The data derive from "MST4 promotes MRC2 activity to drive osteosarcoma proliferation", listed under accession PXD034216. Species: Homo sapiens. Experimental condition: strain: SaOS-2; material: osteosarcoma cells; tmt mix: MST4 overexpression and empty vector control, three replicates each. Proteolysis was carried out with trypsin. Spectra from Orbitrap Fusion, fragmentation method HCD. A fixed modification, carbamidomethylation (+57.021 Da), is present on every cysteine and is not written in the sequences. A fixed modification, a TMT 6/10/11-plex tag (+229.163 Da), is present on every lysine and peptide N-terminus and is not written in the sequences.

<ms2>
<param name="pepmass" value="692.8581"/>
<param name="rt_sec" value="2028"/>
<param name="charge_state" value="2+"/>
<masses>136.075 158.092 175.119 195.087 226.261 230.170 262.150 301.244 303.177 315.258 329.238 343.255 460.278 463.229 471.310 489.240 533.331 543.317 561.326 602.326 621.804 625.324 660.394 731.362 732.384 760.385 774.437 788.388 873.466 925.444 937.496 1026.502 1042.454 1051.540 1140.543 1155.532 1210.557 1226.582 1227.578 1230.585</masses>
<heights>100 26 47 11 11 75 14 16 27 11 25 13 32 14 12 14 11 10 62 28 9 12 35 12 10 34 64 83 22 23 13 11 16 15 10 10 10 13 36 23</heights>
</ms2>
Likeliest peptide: LQCELYSSR (99%)
Mods: only the fixed ones
Theoretical neutral mass: 1383.7019 Da
Precursor mass error: -0.2 ppm
Bonds covered: 6 of 8
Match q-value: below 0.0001
Protein's organism: Homo sapiens
Measured neutral mass: 1383.702 Da
Residues the ladder does not order: C3-E4, Y6-S7
Annotation:
- imm Y, 136.08
- y1-NH3, 158.09
- y1, 175.12
- intact tag, 230.17
- y2, 262.15
- a1, 315.26
- b1, 343.26
- b2, 471.31
- y5, 625.32
- a4, 732.38
- b4, 760.39
- b5, 873.47
- y8, 1042.45